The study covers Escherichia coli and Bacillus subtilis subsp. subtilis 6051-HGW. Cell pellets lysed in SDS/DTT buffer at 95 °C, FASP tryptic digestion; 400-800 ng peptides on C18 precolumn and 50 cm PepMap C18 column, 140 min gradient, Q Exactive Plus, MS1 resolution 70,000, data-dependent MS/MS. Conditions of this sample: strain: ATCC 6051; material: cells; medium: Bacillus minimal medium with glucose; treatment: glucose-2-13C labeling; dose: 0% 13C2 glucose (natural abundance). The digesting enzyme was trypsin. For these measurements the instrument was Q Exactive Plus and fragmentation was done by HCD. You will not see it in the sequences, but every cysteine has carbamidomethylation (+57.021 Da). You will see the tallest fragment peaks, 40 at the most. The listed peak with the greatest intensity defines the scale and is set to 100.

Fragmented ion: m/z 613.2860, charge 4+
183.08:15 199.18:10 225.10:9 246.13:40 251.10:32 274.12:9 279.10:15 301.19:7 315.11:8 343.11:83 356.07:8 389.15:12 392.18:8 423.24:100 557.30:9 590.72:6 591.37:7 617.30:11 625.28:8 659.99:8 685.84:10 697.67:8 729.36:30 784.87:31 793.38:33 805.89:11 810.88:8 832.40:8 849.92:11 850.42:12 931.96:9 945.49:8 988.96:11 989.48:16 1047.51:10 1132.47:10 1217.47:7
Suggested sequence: EACLDYIQSHWSDMRPNSLK - 0.90
Mass error: -0.2 ppm
Share of listed intensity explained: 75%
Bonds covered: 8 of 19
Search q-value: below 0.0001
Fragment annotation: {"b2-18": 183.08, "SH internal": 225.10, "CL-28 internal": 246.13, "DY-28 internal": 251.10, "CL internal": 274.12, "DY internal": 279.10, "b3-18": 343.11, "CLD internal": 389.15, "LDY internal": 392.18, "y7(2+)": 423.24, "y10(2+)": 617.30, "y11(2+)": 685.84, "y12(2+)": 729.36, "y13-17(2+)": 784.87, "y13(2+)": 793.38, "y14(2+)": 849.92, "y14(2+) M+1": 850.42, "y16(2+)": 988.96, "y9": 1047.51}